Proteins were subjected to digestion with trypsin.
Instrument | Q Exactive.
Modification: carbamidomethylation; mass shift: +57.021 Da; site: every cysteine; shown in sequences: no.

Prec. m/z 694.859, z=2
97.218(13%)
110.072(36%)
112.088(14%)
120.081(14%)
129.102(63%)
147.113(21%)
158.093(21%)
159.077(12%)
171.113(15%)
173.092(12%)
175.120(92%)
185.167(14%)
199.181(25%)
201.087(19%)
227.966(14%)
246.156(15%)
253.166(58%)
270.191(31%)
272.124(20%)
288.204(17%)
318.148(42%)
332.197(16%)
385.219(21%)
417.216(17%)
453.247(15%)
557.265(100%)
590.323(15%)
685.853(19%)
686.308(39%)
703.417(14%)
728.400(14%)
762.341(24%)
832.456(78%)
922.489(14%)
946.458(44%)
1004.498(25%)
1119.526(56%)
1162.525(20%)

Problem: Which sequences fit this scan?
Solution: LRDGDEISLGASR
Est. probability: 99%
Alternative assignments: none in contention

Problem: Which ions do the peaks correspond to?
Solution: 557.265 = b5, 175.120 = y1, 832.456 = y8, 253.166 = b2-NH3, 1119.526 = y11, 686.308 = b6, 270.191 = b2, 1004.498 = y10, 385.219 = b3, 158.093 = y1-NH3, 685.853 = precursor-H2O++, 590.323 = y6, 171.113 = int LG, 703.417 = y7, 112.088 = imm R-NH3, 159.077 = int AS

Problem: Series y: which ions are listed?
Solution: y1, y6, y7, y8, y10 and y11.

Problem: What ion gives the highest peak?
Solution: The peak at m/z 557.265 comes from b5, that is, the first 5 residues (LRDGD), charge 1+.

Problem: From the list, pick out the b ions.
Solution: b2, b3, b5 and b6.

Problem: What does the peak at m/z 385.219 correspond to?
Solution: m/z 385.219, ion b3, the first 3 residues (LRD), charge 1+.